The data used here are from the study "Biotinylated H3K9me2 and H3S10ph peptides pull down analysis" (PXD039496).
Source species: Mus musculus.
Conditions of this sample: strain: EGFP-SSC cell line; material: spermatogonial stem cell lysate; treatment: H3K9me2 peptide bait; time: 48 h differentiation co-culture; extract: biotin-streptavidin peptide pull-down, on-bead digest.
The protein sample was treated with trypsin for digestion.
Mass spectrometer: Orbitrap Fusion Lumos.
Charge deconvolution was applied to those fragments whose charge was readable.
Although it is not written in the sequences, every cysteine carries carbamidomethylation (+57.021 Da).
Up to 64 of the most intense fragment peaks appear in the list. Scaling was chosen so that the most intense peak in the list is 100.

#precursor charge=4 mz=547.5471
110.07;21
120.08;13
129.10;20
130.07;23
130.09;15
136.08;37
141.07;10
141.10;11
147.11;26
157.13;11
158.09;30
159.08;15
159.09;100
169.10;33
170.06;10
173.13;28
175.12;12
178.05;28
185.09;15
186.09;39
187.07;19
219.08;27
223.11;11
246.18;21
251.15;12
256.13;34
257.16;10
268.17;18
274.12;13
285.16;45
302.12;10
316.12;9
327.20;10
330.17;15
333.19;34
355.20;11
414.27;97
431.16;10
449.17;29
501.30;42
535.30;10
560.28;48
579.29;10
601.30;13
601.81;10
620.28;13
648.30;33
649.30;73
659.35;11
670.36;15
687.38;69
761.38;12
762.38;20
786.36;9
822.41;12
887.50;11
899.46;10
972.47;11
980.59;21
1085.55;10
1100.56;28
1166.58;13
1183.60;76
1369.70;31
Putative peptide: NAVIHLGHSNGTVSLWSPAVK - confident
Mods: none; Explained intensity: 58%; Bonds covered: 11 of 20; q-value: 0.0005; Species: Mus musculus; Measured neutral mass: 2186.159 Da; Cleavage: one end was not made by the enzyme; Residues the ladder does not order: N1-A2, I4-H5, L6-G11, S14-L15, P18-A19
Peak identities: imm(H) = 110.07, y1-18 = 129.10, y1-17 = 130.09, GT-18 internal = 141.07, PA-28 internal = 141.10, y1 = 147.11, a2 = 158.09, GT internal = 159.08, imm(W) = 159.09, PA internal = 169.10, SP internal = 185.09, b2 = 186.09, y2 = 246.18, y5^2 = 251.15, SPA internal = 256.13, a3 = 257.16, PAV internal = 268.17, WS internal = 274.12, b3 = 285.16, SPAV internal = 355.20, y4 = 414.27, y5 = 501.30, b5 = 535.30, b12^2 = 601.30, y6-17 = 670.36, y6 = 687.38, y8 = 887.50, b11 = 1100.56, b12-18 = 1183.60, b14-18 = 1369.70